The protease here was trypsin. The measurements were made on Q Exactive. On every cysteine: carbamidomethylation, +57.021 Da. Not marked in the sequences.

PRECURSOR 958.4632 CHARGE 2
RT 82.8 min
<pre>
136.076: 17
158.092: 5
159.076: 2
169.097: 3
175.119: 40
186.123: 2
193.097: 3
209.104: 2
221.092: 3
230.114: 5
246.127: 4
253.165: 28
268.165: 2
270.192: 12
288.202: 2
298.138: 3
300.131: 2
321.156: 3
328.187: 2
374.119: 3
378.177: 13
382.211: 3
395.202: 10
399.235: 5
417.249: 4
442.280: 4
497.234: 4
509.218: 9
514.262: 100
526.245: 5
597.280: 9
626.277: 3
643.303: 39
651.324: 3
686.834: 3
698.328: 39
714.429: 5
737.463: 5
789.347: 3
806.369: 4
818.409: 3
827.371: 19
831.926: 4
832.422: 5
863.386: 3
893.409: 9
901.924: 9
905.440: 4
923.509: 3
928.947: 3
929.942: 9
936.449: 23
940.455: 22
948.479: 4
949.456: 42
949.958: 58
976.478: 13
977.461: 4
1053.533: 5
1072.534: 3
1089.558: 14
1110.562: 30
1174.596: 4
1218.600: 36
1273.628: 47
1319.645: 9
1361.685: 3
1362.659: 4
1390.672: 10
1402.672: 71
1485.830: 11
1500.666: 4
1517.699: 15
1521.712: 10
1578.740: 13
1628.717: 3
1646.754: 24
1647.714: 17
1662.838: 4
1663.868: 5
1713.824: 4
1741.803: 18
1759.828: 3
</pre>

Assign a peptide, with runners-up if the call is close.
IREDEYGLLETAMGYR - 0.99

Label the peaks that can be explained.
136.076: Y immonium
158.092: y1-NH3+
175.119: y1+
193.097: int. YG-CO
221.092: int. YG
253.165: b2-NH3+
270.192: b2+
321.156: y2-NH3+
374.119: int. EDE
378.177: y3-NH3+
382.211: b3-NH3+
395.202: y3+
399.235: b3+
497.234: b4-NH3+
509.218: y4-NH3+
514.262: b4+
526.245: y4+
597.280: y5+
626.277: b5-NH3+
643.303: b5+
651.324: b11-H2O++
686.834: b12-H2O++
698.328: y6+
789.347: b6-NH3+
806.369: b6+
827.371: y7+
863.386: b7+
893.409: y15-NH3++
901.924: y15++
940.455: y8+
948.479: a8+
949.456: precursor-H2O++
949.958: precursor-NH3++
976.478: b8+
1053.533: y9+
1072.534: b9-NH3+
1089.558: b9+
1110.562: y10+
1218.600: b10+
1273.628: y11+
1319.645: b11+
1390.672: b12+
1402.672: y12+
1500.666: y13-NH3+
1517.699: y13+
1521.712: b13+
1578.740: b14+
1628.717: y14-H2O+
1646.754: y14+
1713.824: a15+
1741.803: b15+

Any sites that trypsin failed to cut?
1, namely after R2.

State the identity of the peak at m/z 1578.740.
The signal at m/z 1578.740 corresponds to b14+, namely the first 14 residues (IREDEYGLLETAMG), charge 1+.